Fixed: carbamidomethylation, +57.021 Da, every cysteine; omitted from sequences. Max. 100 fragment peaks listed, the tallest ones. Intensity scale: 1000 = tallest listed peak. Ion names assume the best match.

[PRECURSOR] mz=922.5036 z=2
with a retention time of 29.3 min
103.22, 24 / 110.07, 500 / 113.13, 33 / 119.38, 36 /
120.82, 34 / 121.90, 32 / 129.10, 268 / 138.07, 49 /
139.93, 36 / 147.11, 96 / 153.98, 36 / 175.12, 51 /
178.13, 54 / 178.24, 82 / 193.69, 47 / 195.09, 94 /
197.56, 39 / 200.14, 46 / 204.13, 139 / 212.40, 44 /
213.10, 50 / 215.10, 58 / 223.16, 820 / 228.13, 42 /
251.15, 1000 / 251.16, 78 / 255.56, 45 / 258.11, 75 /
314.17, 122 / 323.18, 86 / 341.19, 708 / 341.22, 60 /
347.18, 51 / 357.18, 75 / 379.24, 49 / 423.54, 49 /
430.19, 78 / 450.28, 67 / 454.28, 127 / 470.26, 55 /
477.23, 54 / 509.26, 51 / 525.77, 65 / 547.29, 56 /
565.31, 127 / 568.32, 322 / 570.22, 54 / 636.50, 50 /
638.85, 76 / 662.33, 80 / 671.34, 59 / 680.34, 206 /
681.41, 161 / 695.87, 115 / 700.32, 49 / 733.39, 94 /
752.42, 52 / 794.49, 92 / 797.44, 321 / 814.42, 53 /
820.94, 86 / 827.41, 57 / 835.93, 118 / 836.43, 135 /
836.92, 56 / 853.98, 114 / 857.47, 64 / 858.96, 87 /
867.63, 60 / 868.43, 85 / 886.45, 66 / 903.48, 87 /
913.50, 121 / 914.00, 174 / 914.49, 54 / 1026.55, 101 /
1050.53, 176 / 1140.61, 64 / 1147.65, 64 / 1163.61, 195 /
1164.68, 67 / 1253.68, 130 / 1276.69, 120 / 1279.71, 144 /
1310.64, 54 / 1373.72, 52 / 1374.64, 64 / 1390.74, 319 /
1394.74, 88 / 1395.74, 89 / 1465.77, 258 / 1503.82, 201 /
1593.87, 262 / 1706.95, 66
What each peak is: 147.11 is y(1) +K, 204.13 is y(2) +G, 341.19 is y(3) +H, 454.28 is y(4) +I, 568.32 is y(5) +N, 681.41 is y(6) +I, 794.49 is y(7) +I, 1164.68 is y(10) +QIE, 1279.71 is y(11) +D, 1394.74 is y(12) +D, 1465.77 is y(13) +A, 733.39 is y(13)++, 1593.87 is y(14) +K, 797.44 is y(14)++, 1706.95 is y(15) +L, 853.98 is y(15)++, 251.15 is b(2) +HL, 379.24 is b(3) +K, 450.28 is b(4) +A, 565.31 is b(5) +D, 680.34 is b(6) +D, 1050.53 is b(9) +QIE, 525.77 is b(9)++, 1163.61 is b(10) +I, 1276.69 is b(11) +I, 638.85 is b(11)++, 1390.74 is b(12) +N, 695.87 is b(12)++, 1503.82 is b(13) +I, 752.42 is b(13)++, 820.94 is b(14)++ +H, 129.10 is y(1)-H2O, 323.18 is y(3)-H2O, 1147.65 is y(10)-NH3, 547.29 is b(5)-H2O, 662.33 is b(6)-H2O, 903.48 is b(8)-H2O, 1373.72 is b(12)-NH3, 223.16 is a(2), 913.50 is precursor-H2O++, 914.00 is precursor-NH3++, 195.09 is int HG, 200.14 is int KA, 228.13 is int IN, 341.22 is int IIN, 357.18 is int DQI, 430.19 is int KADD, 470.26 is int EIIN, 110.07 is Imm-H, 1395.74 is y(12) iso1
Candidates:
  HLKADDQIEIINIHGK, 0.99
Modifications: none; Molecular formula: C81H134N24O25; Calculated monoisotopic mass: 1842.9952 Da; Error: -1.4 ppm; Explained intensity: 77%; Bonds covered: 13 of 15; Observed mass: 1842.993 Da

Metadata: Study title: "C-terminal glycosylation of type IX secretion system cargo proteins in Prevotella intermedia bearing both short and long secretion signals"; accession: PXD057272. Species sampled: Prevotella intermedia ATCC 25611 = DSM 20706. The study characterises C-terminal glycosylation and signal cleavage of type IX secretion system cargo proteins in Prevotella intermedia, which carry short or long C-terminal signal domains. Membrane and outer membrane vesicle fractions were partially deglycosylated, separated by SDS-PAGE into gel segments and analysed by LC-MS/MS; culture fluid proteins below 10 kDa were analysed to locate cleavage sites. Experimental condition: strain: ATCC 25611; medium: brain-heart infusion and tryptic soy broth with hemin, vitamin K and cysteine; time: 24 h growth. The digestion used trypsin. Data acquired on Orbitrap Fusion Lumos.